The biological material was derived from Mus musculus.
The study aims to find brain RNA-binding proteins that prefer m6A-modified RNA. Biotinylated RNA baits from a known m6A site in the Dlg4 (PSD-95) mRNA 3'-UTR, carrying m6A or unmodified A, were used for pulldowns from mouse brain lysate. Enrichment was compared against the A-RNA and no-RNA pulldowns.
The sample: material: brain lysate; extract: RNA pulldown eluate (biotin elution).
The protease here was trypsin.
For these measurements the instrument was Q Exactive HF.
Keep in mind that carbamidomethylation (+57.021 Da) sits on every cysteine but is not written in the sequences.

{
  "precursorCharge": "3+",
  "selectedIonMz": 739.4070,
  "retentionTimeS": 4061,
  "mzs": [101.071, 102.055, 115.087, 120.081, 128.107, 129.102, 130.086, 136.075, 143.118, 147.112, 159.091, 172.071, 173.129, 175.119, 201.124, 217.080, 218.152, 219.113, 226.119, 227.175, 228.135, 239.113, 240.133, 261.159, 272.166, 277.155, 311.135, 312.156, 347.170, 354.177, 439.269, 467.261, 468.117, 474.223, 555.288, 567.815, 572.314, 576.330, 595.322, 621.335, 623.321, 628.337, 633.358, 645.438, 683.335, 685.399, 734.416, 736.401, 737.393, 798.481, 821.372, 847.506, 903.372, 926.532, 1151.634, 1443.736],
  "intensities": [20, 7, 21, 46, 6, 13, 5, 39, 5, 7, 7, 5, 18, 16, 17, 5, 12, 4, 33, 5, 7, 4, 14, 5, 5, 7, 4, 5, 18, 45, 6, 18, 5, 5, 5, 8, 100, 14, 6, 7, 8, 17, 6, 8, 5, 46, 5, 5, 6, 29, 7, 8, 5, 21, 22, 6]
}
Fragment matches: {"y1 +R": 175.12, "y5": 572.31, "y6 +L": 685.40, "y7 +I": 798.48, "y8 +Q": 926.53, "y10++ +PQ": 576.33, "b2 +FA": 219.11, "b3 +Q": 347.17, "b5 +YL": 623.32, "b6 +I": 736.40, "y5-NH3": 555.29, "y10-NH3++": 567.82, "a5": 595.32, "int IS-CO": 173.13, "int IS": 201.12, "int SE": 217.08, "int PQ": 226.12, "int LI": 227.18, "int YL": 277.16, "int PQQ": 354.18, "int LPQQ": 467.26, "immonium Q": 101.07, "immonium E": 102.06, "immonium F": 120.08, "immonium Y": 136.08}
Top hit: FAQYLISELPQQILPTAQR
Est. probability: 99%
Modifications: none | Chemical formula: C102H162N26O29 | Monoisotopic mass: 2215.2001 Da | Error: -0.4 ppm | Intensity explained: 69% | Bonds covered: 10 of 18 | Species: Mus musculus | Precursor neutral mass: 2215.199 Da